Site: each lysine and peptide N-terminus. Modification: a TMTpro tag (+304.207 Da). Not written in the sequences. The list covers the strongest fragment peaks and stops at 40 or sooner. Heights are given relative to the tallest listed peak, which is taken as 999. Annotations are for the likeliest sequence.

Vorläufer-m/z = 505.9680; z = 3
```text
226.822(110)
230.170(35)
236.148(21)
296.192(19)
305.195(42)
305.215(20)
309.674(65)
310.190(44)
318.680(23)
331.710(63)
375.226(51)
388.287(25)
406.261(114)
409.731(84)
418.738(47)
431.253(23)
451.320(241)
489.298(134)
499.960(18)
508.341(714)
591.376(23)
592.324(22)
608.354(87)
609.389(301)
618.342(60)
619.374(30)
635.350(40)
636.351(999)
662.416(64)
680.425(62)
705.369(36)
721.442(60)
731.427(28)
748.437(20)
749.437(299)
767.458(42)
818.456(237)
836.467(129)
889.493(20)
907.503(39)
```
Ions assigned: 451.320 -> y1; 508.341 -> y2; 609.389 -> y3; 305.195 -> y3^2; 680.425 -> y4; 767.458 -> y5; 406.261 -> b1; 636.351 -> b3; 749.437 -> b4; 836.467 -> b5; 907.503 -> b6; 591.376 -> y3-H2O; 296.192 -> y3-H2O^2; 662.416 -> y4-H2O; 331.710 -> y4-H2O^2; 375.226 -> y5-H2O^2; 489.298 -> b2-H2O; 618.342 -> b3-H2O; 731.427 -> b4-H2O; 818.456 -> b5-H2O; 889.493 -> b6-H2O; 608.354 -> a3; 721.442 -> a4; 499.960 -> precursor-H2O^3; 305.215 -> tag ion
Best candidate: TTELSATGK - 99%
Modified residues: only the fixed ones
Monoisotopic mass: 1514.8801 Da
Share of listed intensity explained: 86%
Bond coverage: 7 of 8
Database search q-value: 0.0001
From protein: Porin (Bd0425, Q6MQN6)
Measured neutral mass: 1514.882 Da
Stretches of unproven order: T2-E3

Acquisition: Origin (species): Bdellovibrio bacteriovorus HD100. Peptides were generated by digestion with trypsin. Which instrument? Orbitrap Fusion Lumos.